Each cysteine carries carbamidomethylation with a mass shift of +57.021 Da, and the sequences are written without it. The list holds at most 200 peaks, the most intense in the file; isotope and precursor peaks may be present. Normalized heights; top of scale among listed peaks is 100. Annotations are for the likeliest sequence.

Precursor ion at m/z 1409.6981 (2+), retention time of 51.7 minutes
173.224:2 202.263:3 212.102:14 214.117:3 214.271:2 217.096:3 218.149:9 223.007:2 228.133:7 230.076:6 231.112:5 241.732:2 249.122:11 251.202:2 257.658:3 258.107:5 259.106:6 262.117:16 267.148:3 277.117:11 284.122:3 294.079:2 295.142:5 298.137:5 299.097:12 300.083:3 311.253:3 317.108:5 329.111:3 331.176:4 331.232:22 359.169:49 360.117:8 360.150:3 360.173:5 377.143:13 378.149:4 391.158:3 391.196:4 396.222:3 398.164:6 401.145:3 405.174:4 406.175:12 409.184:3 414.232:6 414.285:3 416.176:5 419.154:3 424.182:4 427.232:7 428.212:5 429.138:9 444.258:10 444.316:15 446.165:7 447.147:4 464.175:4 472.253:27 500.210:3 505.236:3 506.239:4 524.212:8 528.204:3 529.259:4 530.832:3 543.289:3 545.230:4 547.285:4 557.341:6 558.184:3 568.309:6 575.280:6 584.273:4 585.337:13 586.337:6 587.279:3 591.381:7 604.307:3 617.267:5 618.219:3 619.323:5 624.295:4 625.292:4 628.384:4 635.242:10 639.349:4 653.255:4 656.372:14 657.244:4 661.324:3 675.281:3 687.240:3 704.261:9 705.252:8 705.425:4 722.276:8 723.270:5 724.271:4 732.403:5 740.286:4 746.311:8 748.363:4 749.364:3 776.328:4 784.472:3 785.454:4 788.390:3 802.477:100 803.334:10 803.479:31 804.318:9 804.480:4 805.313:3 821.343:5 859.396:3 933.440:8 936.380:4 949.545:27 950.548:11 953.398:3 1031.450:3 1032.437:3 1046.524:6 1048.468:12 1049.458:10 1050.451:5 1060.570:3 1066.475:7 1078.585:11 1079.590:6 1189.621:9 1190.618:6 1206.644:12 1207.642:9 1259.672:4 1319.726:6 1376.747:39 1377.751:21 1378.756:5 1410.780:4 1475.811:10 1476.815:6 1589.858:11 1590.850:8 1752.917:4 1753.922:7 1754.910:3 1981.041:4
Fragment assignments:
- 212.102: int PN
- 214.117: int VN
- 218.149: y(2)
- 228.133: int NL
- 230.076: int ND
- 249.122: a(2)
- 258.107: int QE
- 259.106: b(2)-H2O
- 262.117: int FN
- 267.148: int FF-CO
- 277.117: b(2)
- 295.142: int FF
- 299.097: int NDS-H2O
- 317.108: int NDS
- 331.232: y(3)
- 359.169: int FPN
- 360.173: int FPN M+1
- 377.143: int FND
- 378.149: int FND M+1
- 391.196: int NLY
- 405.174: int QEF
- 406.175: b(3)-H2O
- 409.184: int FFN
- 414.232: int SVNL
- 416.176: int NDSV
- 424.182: b(3)
- 428.212: int GIQE
- 444.316: y(4)
- 464.175: int FNDS
- 472.253: int PNFI
- 505.236: int NLYN
- 506.239: int FPNF
- 524.212: int FFND
- 585.337: int PNFIL
- 586.337: int PNFIL M+1
- 591.381: y(5)
- 635.242: b(5)-H2O
- 653.255: b(5)
- 656.372: int PNFILA
- 705.425: y(6)
- 722.276: b(6)-H2O
- 740.286: b(6)
- 785.454: y(7)-NH3
- 802.477: y(7)
- 803.479: y(7) M+1
- 804.480: y(7) M+2
- 821.343: b(7)-H2O
- 949.545: y(8)
- 950.548: y(8) M+1
- 953.398: b(8)
- 1048.468: b(9)-H2O
- 1049.458: b(9)-NH3
- 1060.570: y(9)-H2O
- 1066.475: b(9)
- 1078.585: y(9)
- 1079.590: y(9) M+1
- 1189.621: y(10)-NH3
- 1190.618: y(10)-NH3 M+1
- 1206.644: y(10)
- 1207.642: y(10) M+1
- 1319.726: y(11)
- 1376.747: y(12)
- 1377.751: y(12) M+1
- 1378.756: y(12) M+2
- 1475.811: y(13)
- 1476.815: y(13) M+1
- 1589.858: y(14)
- 1590.850: y(14) M+1
- 1752.917: y(15)
- 1753.922: y(15) M+1
Shortlist:
  EFFNDSVNLYNVGIQEFPNFILAK 99%
Explained intensity: 70%
Cleavages seen: 19 of 23
Protein: LemA family protein (Fjoh_1229, A5FKK3)
Residues: 140-163
Organism: Flavobacterium johnsoniae
Order taken from the database: E1-F2, N4-D5, V7-N8, A23-K24

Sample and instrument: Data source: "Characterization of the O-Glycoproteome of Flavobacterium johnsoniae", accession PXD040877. Source species: Flavobacterium johnsoniae UW101. Proteolysis: trypsin. Tandem mass spectra were obtained on Orbitrap Fusion Lumos.